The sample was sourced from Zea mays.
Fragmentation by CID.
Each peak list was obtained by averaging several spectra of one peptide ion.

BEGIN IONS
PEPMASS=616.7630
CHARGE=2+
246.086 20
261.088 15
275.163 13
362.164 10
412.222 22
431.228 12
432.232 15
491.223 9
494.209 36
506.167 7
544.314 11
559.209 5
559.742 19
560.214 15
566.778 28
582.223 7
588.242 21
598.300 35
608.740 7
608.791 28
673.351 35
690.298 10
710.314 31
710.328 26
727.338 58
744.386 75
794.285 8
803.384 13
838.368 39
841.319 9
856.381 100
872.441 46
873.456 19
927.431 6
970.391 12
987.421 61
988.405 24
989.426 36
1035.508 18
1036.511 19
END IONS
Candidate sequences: {"GGMMEEWHQK": "99%"}
Mods: none | Matched intensity: 51% | Bond coverage: 8 of 9
Fragment assignments:
y6 856.38
y7 987.42
y5 727.34
y6-18 838.37
y7^2+ 494.21
y4 598.30
y5-17 710.31
y3 412.22
y9^2+ 588.24
b3 246.09
y8^2+ 559.74
internal ME 261.09
y2 275.16
y7-17 970.39
b5 506.17
internal EEWH 582.22